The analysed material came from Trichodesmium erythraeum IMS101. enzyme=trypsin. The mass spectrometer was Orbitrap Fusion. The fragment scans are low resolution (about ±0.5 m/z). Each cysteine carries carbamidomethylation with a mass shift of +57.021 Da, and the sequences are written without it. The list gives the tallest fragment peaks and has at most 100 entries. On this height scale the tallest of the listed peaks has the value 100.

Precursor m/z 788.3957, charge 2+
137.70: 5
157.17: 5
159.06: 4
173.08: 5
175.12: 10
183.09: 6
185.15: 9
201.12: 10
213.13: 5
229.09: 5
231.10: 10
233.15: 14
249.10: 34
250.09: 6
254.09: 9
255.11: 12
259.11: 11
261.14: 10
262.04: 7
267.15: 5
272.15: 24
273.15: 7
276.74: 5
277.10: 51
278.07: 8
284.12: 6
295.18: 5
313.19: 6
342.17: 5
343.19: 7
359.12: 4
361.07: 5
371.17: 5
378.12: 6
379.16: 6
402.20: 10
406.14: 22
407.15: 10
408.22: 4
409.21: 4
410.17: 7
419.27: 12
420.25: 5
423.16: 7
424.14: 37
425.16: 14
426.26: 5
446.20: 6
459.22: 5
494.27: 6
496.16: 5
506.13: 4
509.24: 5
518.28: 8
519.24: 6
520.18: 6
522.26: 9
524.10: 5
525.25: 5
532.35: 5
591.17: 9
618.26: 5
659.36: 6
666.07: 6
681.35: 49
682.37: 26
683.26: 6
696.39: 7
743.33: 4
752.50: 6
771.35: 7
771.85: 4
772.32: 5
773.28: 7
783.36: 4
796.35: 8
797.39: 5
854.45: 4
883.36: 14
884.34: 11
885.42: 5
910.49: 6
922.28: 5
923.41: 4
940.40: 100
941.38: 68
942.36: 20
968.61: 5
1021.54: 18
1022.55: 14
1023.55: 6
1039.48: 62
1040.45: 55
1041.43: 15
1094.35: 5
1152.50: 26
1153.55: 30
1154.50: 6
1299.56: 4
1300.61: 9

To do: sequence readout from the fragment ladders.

The 2+ precursor ion, m/z 788.3957, has neutral mass 1574.777 Da.

y series from the C-terminal end, starting value H2O + H+ (19.018):
y1 175.12: +156.10 = R
y2 272.15: +97.03 = P
y3 419.27: +147.12 = F
y4 518.28: +99.01 = V
y5 681.35: +163.07 = Y
y6 796.35: +115.00 = D
y7 883.36: +87.01 = S
y8 940.40: +57.04 = G
y9 1039.48: +99.08 = V
y10 1152.50: +113.02 = L/I
y11 1299.56: +147.06 = F
From: last y ion; to: whole peptide (MH+); difference: 276.22 = a gap consistent with E + F, or E + M(+15.99), or L/I + Y

From the N-terminus, the b series, with one proton (1.007) as its origin:
b2 277.10: +276.09 = a gap consistent with E + F, or E + M(+15.99), or L/I + Y
b3 424.14: +147.04 = F

Sequence with mass gaps: (276.09 Da)FLVGSDYVFPR. L stands for leucine or isoleucine, which have the same mass.

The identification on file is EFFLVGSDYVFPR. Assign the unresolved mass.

- EF: calculated 276.111, observed 276.09
The whole peptide comes to 1574.777 Da, against 1574.777 measured.

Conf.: confident
Labelled peaks:
y1-H2O: 157.17
y1: 175.12
a2: 249.10
y2-H2O: 254.09
y2-NH3: 255.11
b2-H2O: 259.11
y2: 272.15
b2: 277.10
y3-NH3: 402.20
b3-H2O: 406.14
y3: 419.27
y3 13C: 420.25
b3: 424.14
b3 13C: 425.16
a4: 509.24
y4: 518.28
b5-H2O: 618.26
y5: 681.35
y5 13C: 682.37
y6: 796.35
y6 13C: 797.39
y7: 883.36
y8: 940.40
y8 13C: 941.38
y9-H2O: 1021.54
y9-H2O 13C: 1022.55
y9: 1039.48
y10: 1152.50
y11: 1299.56